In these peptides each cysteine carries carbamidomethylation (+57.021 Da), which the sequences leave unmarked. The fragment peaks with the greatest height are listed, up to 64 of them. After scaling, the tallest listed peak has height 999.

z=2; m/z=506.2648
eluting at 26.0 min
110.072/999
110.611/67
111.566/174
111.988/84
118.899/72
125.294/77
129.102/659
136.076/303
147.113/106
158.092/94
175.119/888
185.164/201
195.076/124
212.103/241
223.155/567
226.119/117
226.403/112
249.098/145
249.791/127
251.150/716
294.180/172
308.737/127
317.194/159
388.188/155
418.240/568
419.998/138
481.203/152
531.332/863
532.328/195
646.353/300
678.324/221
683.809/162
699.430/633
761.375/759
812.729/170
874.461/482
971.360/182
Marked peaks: immonium H = 110.072, y1-NH3 = 158.092, y1 = 175.119, a2 = 223.155, b2 = 251.150, y3 = 317.194, y4 = 418.240, b4 = 481.203, y5 = 531.332, y6 = 646.353, y7 = 761.375, y8 = 874.461
Suggested sequence: HLDDITAAR
Est. probability: 99%
Modified residues: none
Chemical formula: C42H70N14O15
Theoretical neutral mass: 1010.5145 Da
Mass error: +0.5 ppm
Protein: DNA-directed RNA polymerase II subunit GRINL1A (POLR2M, P0CAP2)
Protein positions: 284-292
Residues whose order the peaks leave open: none

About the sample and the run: The sample derives from Homo sapiens. The peptide ions were fragmented by HCD.